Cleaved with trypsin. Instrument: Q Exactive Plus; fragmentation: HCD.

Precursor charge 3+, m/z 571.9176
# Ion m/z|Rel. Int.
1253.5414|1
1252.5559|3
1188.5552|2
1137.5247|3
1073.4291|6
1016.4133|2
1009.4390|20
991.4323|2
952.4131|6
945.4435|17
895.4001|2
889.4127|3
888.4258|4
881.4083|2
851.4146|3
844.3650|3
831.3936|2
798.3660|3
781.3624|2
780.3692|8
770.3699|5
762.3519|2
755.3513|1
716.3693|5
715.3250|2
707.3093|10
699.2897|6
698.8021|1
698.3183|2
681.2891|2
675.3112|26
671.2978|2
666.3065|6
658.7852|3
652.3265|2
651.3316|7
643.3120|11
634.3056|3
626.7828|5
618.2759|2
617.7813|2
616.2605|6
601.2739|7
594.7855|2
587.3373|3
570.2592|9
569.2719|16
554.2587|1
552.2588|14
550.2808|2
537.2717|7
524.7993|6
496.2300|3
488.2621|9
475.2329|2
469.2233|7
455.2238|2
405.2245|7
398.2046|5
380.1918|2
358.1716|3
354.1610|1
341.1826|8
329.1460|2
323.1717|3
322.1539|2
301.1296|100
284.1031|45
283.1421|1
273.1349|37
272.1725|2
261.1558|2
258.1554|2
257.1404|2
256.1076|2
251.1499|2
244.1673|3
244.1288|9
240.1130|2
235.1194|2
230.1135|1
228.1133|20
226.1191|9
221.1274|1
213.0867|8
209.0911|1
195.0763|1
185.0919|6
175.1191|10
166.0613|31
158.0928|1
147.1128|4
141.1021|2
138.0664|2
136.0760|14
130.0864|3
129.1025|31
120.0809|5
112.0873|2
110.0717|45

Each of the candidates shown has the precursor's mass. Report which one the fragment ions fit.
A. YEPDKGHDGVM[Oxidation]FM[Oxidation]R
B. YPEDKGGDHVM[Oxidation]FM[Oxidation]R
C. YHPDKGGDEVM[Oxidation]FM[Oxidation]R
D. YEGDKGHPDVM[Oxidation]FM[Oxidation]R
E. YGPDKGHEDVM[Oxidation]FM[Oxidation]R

Choice C, YHPDKGGDEVM[Oxidation]FM[Oxidation]R. Looking at matched b and y ions, we get 7 for A, 7 for B, 16 for C, 7 for D and 10 for E.

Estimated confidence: high, 99%
Labelled peaks:
110.0717,H immonium
112.0873,R-NH3 immonium
120.0809,F immonium
136.0760,Y immonium
158.0928,y1-NH3
175.1191,y1
235.1194,y3++
258.1554,y2-CH4SO
273.1349,a2
301.1296,b2
322.1539,y2
341.1826,internal PDK
358.1716,y5++
398.2046,internal PDKG
405.2245,y3-CH4SO
455.2238,internal PDKGG
469.2233,y3
552.2588,y4-CH4SO
569.2719,y10-CH4SO++
601.2739,y10++
616.2605,y4
626.7828,y11-CH4SO++
651.3316,y5-CH4SO
658.7852,y11++
675.3112,y12-CH4SO++
681.2891,b6-NH3
698.3183,b6
698.8021,y12-NH3++
707.3093,y12++
715.3250,y5
755.3513,b7
780.3692,y6-CH4SO
844.3650,y6
895.4001,y7-CH4SO
952.4131,y8-CH4SO
1009.4390,y9-CH4SO
1016.4133,y8
1073.4291,y9
1252.5559,y11-CH4SO